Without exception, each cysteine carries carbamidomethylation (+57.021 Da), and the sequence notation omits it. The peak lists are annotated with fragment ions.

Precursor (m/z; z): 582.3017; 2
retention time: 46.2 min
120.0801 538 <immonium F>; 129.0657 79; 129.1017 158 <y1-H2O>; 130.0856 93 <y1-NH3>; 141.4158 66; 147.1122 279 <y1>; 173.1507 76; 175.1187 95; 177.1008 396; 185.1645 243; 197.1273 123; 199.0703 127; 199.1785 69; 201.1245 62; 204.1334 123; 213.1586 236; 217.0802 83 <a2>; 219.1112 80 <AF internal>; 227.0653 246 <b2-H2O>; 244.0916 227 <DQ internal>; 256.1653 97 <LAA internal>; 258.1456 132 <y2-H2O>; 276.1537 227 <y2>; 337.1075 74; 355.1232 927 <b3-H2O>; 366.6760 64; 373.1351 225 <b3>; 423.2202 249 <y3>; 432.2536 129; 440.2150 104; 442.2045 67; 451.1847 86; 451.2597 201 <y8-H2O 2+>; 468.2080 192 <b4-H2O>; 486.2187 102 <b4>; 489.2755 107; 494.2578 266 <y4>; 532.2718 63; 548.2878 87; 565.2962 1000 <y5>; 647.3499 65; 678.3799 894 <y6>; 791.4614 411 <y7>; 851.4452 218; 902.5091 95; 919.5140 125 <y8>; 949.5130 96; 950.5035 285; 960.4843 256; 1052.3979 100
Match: EDQLLAAFEK
Estimated confidence: firm
Modifications: none
Calculated mass: 1162.5870 Da
Precursor error: +1.6 ppm
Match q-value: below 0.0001
From protein: Asparagine--tRNA ligase, cytoplasmic (nars-1, Q19722)
Location: 479-488
Organism: Caenorhabditis elegans
Measured neutral mass: 1162.589 Da

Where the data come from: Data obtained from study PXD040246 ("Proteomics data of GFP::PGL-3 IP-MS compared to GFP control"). Sample: Caenorhabditis elegans. The sample: material: embryos; treatment: heat stress (26 °C); extract: GFP-Trap immunoprecipitation. Enzyme: trypsin. Tandem mass spectra were obtained on Orbitrap Exploris 480 by means of HCD fragmentation.